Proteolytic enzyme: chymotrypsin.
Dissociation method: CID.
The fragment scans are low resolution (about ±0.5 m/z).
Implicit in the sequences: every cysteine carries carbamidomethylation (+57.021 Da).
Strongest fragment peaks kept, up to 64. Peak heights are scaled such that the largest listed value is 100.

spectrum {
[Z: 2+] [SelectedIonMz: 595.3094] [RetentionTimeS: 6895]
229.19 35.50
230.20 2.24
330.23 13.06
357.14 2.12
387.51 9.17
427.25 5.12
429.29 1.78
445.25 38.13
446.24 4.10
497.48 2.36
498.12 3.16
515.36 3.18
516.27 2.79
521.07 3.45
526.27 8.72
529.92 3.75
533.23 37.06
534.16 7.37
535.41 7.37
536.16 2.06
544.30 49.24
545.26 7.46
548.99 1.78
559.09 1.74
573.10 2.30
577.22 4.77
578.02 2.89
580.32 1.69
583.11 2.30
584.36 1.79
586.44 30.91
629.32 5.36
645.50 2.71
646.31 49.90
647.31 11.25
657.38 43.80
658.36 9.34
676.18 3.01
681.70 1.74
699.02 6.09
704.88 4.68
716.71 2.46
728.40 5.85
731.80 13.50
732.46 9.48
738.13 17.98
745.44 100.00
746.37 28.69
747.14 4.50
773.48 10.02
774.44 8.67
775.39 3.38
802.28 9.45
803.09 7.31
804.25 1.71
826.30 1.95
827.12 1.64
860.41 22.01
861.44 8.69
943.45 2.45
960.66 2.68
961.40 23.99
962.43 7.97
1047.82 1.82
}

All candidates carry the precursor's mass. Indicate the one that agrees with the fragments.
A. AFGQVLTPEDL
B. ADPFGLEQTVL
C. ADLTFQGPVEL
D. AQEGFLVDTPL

Choice D (AQEGFLVDTPL). The number of matched b and y ions is 1 for A, 0 for B, 1 for C and 11 for D.

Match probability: 0.99
Identified fragments: 229.19 (y2), 330.23 (y3), 445.25 (y4), 544.30 (y5), 657.38 (y6), 861.44 (y8), 533.23 (b5), 646.31 (b6), 745.44 (b7), 860.41 (b8), 961.40 (b9), 427.25 (y4-H2O), 526.27 (y5-H2O), 515.36 (b5-H2O), 629.32 (b6-NH3), 728.40 (b7-NH3), 943.45 (b9-H2O), 586.44 (precursor-H2O 2+), 446.24 (y4 M+1), 534.16 (b5 M+1), 545.26 (y5 M+1), 647.31 (b6 M+1), 658.36 (y6 M+1), 746.37 (b7 M+1), 962.43 (b9 M+1)